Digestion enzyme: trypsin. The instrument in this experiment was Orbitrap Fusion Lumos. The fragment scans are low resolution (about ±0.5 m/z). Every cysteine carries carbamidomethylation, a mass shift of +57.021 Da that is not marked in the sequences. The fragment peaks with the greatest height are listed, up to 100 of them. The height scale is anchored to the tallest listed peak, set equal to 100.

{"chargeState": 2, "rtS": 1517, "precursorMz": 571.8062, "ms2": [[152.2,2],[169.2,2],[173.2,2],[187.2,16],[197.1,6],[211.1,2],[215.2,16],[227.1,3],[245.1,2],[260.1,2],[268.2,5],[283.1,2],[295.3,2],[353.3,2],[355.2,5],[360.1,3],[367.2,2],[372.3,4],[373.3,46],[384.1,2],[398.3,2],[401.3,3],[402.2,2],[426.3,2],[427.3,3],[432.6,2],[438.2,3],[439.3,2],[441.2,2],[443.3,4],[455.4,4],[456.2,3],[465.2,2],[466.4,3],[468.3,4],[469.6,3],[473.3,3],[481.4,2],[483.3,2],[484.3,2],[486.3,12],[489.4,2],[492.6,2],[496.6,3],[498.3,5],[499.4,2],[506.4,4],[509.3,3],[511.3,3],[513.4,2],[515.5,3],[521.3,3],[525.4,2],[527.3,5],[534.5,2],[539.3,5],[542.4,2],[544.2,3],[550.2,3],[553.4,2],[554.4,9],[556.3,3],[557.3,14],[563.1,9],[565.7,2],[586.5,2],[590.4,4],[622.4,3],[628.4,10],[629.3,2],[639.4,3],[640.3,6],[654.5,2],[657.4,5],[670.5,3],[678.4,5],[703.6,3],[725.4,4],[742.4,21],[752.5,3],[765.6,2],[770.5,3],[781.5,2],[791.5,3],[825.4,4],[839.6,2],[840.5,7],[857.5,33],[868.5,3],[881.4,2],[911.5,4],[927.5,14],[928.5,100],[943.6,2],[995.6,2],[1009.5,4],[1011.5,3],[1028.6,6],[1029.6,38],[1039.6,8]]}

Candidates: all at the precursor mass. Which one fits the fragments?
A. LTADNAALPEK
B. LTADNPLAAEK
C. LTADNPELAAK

Candidate A, LTADNAALPEK. The counts of b and y ions that match are 15 for A, 10 for B and 10 for C.

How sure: very high
Fragment annotation:
m/z 928.5: y9
m/z 373.3: y3
m/z 1029.6: y10
m/z 857.5: y8
m/z 742.4: y7
m/z 187.2: a2
m/z 215.2: b2
m/z 557.3: y5
m/z 486.3: y4
m/z 628.4: y6
m/z 563.1: precursor-H2O^2
m/z 640.3: b7-NH3
m/z 197.1: b2-H2O
m/z 268.2: b3-H2O
m/z 355.2: y3-H2O
m/z 539.3: y5-H2O
m/z 498.3: b5-NH3
m/z 657.4: b7
m/z 468.3: y4-H2O
m/z 725.4: y7-NH3
m/z 639.4: b7-H2O
m/z 1011.5: y10-H2O
m/z 401.3: b4
m/z 770.5: b8
m/z 499.4: b5-NH3 13C